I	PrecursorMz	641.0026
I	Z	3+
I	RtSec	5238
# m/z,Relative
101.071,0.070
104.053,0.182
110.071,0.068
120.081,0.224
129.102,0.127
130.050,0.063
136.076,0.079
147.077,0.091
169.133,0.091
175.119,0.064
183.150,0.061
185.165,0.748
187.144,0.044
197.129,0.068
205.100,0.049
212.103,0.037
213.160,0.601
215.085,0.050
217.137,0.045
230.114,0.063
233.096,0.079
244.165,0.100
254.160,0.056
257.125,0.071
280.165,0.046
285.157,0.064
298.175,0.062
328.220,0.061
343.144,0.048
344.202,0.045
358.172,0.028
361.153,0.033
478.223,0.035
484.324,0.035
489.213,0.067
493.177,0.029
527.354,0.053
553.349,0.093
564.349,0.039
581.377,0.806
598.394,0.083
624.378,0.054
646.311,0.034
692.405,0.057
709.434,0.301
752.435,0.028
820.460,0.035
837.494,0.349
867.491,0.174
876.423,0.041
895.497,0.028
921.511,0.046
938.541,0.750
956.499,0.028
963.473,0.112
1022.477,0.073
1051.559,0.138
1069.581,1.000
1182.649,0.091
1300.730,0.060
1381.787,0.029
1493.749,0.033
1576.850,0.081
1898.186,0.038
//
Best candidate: RPTTSSSFTGFQAPPLAR [fairly high]
Modifications: none
Monoisotopic mass: 1919.9854 Da
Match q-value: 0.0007
Protein's organism: Rattus norvegicus
Order not shown by the fragments: R1-P2, T3-G10, P14-A17
Annotated peaks: Imm-Q at 101.071, Imm-F at 120.081, y(1) at 175.119, b(2) at 254.160, y(5) at 553.349, y(6) at 624.378, y(7) at 752.435, b(10) at 1022.477
Probable second peptide in the scan: VLMTQQPRPVL/2 at m/z 641.37, with b(2) at 213.160, y(3) at 328.220, y(4) at 484.324, y(5) at 581.377, y(6) at 709.434, y(7) at 837.494, y(8) at 938.541, b(9) at 1051.559, y(9) at 1069.581

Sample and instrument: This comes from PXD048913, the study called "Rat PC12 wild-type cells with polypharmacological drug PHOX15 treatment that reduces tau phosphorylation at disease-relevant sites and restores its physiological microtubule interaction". organism=Rattus norvegicus. enzyme=trypsin. Tandem mass spectra were obtained on Q Exactive.